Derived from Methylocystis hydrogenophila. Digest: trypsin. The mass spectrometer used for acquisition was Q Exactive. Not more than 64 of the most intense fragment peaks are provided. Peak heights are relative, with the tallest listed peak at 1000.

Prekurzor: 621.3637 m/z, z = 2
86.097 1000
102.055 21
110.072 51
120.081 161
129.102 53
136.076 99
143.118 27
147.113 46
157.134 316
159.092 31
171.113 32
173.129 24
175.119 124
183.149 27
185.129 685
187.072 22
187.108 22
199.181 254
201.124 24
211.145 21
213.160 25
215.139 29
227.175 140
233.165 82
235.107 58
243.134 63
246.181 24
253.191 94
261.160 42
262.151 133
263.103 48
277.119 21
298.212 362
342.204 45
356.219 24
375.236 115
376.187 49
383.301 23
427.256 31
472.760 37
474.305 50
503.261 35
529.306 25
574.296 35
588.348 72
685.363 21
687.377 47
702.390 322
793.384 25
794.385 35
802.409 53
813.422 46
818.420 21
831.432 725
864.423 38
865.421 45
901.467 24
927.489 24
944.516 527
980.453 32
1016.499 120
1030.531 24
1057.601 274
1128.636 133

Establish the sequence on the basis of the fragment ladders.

For precursor m/z 621.3637 and charge 2+: neutral mass 1240.713 Da.

y fragments, read from the C-terminus, starting with one water and one proton (19.018):
y1 175.119: +156.101 = R
y2 262.151: +87.032 = S
y3 375.236: +113.085 = L/I
y4 474.305: +99.069 = V
y5 588.348: +114.043 = N
y6 702.390: +114.042 = N
y7 831.432: +129.042 = E
y8 944.516: +113.084 = L/I
y9 1057.601: +113.085 = L/I
y10 1128.636: +71.035 = A
Spacing between the final y ion and MH+: 113.08 = L/I

Start at 1.007 (a proton) and follow the b series from the N-terminus:
b2 185.129: +184.122 = perhaps A + L/I (order unknown)
b3 298.212: +113.083 = L/I

Peptide: IALLENNVISR | calculated mass: 1240.714 Da. The mass differences alone cannot distinguish L from I.

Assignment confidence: firm, 99%
Peak labels: imm(L/I) (86.10) | imm(E) (102.06) | a2+ (157.13) | int(IS-CO) (173.13) | y1+ (175.12) | b2+ (185.13) | int(LL-CO) (199.18) | int(IS) (201.12) | int(VI) (213.16) | int(LE-CO) (215.14) | int(LL) (227.18) | int(LE) (243.13) | y2+ (262.15) | b3+ (298.21) | int(LLE) (356.22) | y3+ (375.24) | int(ALLE) (427.26) | y8++ (472.76) | y4+ (474.31) | y9++ (529.31) | y5+ (588.35) | y6-NH3+ (685.36) | y6+ (702.39) | y7-H2O+ (813.42) | y7+ (831.43) | y8-NH3+ (927.49) | y8+ (944.52) | y9+ (1057.60) | y10+ (1128.64)